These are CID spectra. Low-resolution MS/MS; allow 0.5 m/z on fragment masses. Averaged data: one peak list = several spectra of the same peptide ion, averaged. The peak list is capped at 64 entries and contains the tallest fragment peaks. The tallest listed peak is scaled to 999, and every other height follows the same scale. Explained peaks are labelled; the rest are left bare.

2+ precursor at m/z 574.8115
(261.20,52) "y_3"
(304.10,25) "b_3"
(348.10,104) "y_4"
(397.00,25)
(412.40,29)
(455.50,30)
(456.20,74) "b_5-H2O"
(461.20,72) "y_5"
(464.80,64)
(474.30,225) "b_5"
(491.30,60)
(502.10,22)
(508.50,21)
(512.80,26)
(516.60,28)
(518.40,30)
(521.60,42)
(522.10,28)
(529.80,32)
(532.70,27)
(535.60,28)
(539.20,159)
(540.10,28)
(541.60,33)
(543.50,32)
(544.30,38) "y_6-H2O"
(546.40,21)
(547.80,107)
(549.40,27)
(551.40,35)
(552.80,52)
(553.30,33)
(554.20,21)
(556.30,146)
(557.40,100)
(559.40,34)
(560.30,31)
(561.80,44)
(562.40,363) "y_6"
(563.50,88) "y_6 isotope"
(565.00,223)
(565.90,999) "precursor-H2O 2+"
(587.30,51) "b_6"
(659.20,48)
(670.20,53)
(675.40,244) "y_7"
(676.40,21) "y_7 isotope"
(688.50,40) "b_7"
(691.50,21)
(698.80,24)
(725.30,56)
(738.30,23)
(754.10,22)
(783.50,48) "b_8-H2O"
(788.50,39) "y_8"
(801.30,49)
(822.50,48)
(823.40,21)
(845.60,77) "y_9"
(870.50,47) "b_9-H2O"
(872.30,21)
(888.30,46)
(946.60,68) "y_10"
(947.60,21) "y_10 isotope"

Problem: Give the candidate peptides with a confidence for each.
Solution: SDTGLLTISGGK
Conf.: 0.99